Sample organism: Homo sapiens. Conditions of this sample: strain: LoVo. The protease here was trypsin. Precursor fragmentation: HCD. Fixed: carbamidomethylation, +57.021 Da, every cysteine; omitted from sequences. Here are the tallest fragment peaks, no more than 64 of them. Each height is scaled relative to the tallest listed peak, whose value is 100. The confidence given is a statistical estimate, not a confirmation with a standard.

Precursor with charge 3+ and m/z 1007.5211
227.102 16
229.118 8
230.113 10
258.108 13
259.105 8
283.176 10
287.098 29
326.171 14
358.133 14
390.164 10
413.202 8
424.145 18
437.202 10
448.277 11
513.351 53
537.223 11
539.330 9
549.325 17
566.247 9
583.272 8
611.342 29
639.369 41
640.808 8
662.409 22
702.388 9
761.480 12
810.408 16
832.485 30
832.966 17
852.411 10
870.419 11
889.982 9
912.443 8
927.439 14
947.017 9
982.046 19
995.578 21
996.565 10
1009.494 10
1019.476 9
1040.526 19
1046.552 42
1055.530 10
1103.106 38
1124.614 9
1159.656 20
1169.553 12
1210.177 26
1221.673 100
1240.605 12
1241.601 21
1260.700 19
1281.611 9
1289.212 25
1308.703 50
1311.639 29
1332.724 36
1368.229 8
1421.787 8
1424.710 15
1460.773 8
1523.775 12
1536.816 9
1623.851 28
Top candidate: QEPVESSLGLSNGVSDLSPEYAVLTSTIK (high, 99%)
Precursor mass error: +5.9 ppm; Bonds covered: 17 of 28; Protein's organism: Homo sapiens; Order not shown by the fragments: Q1-E2, P3-E5, S6-L8, S11-N12, G13-V14, Y21-A22, S26-K29
Peaks accounted for: 448.277 [y4]; 549.325 [y5]; 662.409 [y6]; 761.480 [y7]; 995.578 [y9]; 1124.614 [y10]; 1221.673 [y11]; 611.342 [y11^2+]; 1308.703 [y12]; 1421.787 [y13]; 1536.816 [y14]; 1623.851 [y15]; 258.108 [b2]; 583.272 [b5]; 870.419 [b8]; 927.439 [b9]; 1040.526 [b10]; 1241.601 [b12]; 702.388 [y13-H2O^2+]; 437.202 [b4-NH3]; 566.247 [b5-NH3]; 852.411 [b8-H2O]; 230.113 [a2]; 259.105 [internal-SNG]; 326.171 [internal-EPV]; 390.164 [internal-PEY]; 413.202 [internal-PVES]